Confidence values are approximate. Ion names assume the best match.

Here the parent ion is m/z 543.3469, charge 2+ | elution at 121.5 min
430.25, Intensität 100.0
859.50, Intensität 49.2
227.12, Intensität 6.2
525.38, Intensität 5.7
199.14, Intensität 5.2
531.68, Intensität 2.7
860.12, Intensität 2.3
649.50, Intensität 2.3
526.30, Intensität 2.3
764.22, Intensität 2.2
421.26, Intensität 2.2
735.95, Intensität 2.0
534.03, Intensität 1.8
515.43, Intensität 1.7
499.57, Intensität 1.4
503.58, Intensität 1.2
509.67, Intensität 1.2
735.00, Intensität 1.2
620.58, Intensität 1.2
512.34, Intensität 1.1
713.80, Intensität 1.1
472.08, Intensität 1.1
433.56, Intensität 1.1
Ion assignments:
y5	649.50
y7 +PL	859.50
y7++	430.25
b2 +LI	227.12
y7-H2O++	421.26
a2	199.14
Assignment: LIPLTFFVK(+8), toss-up
Neutral mass: 1084.679 Da

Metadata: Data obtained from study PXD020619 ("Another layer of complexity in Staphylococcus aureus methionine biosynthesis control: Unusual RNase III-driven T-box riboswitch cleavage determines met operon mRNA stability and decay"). Sample organism: Staphylococcus aureus subsp. aureus str. Newman. The proteins were cleaved with trypsin. Fragment ions were generated by CID. Fragment m/z values are accurate only to about 0.5.